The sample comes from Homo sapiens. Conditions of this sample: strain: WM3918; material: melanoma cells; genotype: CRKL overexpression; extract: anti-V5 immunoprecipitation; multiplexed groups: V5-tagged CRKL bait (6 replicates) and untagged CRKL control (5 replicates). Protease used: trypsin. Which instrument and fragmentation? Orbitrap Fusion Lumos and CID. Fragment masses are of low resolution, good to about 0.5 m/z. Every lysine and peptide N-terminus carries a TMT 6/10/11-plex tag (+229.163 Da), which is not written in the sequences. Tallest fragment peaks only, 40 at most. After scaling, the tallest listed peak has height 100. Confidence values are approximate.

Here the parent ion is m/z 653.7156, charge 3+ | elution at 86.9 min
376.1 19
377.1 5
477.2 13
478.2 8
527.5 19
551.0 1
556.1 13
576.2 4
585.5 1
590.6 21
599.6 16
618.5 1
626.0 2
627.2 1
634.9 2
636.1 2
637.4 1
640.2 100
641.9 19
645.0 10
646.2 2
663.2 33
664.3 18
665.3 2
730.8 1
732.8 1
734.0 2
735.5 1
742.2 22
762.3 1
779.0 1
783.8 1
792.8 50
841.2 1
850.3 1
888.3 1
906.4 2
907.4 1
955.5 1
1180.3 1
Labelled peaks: 376.1 is y1 +K; 477.2 is y2 +T; 663.2 is y3 +W; 906.4 is y6 +GSV; 527.5 is b8^2+; 556.1 is b9^2+ +G; 599.6 is b10^2+ +S; 742.2 is b12^2+ +VW; 792.8 is b13^2+ +T; 590.6 is b10-H2O^2+; 640.2 is b11-H2O^2+; 377.1 is y1 isotope; 664.3 is y3 isotope; 907.4 is y6 isotope
Putative peptide: AVQPSELVGSVWTK
Assignment confidence: 90%
Alternatives: none found
Modifications: only the fixed ones | Molecular formula: C84[13C]8H149N19[15N]2O25 | Theoretical neutral mass: 1958.1243 Da | Intensity explained: 82% | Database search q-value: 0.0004 | From protein: Son of sevenless homolog 1 (SOS1, Q07889) | Position in protein: 798-811 | Organism: Homo sapiens | Neutral mass: 1958.125 Da